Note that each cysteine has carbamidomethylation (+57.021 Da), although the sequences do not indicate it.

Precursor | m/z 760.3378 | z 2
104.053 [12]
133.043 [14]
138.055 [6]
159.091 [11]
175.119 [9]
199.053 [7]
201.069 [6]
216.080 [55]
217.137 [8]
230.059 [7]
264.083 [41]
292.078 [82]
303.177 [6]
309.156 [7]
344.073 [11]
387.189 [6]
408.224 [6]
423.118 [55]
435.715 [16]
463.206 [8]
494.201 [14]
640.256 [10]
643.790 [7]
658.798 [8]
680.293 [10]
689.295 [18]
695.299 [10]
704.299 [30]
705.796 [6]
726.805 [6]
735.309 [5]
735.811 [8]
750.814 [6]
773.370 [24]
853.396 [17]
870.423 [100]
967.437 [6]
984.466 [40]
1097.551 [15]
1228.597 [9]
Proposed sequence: CMMLNPPNVCQR
Estimated probability: 0.99
Other candidates: none
Molecular formula: C60H102N20O18S4
Calculated monoisotopic mass: 1518.6564 Da
Precursor error: +3.1 ppm
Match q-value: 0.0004
Organism: Mus musculus
Precursor neutral mass: 1518.661 Da
Fragment ions:
y7+ 870.423
b2+ 292.078
b3+ 423.118
a2+ 264.083
y8+ 984.466
y6+ 773.370
y7-NH3+ 853.396
y7++ 435.715
y9+ 1097.551
a1+ 133.043
immonium M 104.053
y10+ 1228.597
y1+ 175.119
y3+ 463.206
NPP internal 309.156
PPNV internal 408.224
y2+ 303.177
y8-NH3+ 967.437
y6++ 387.189

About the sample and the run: Derived from Mus musculus. Experimental condition: strain: CD1; material: plasma; extract: heparin-bound fraction; health: normal pancreas. Digestion of the proteins employed trypsin. These spectra were measured on Q Exactive.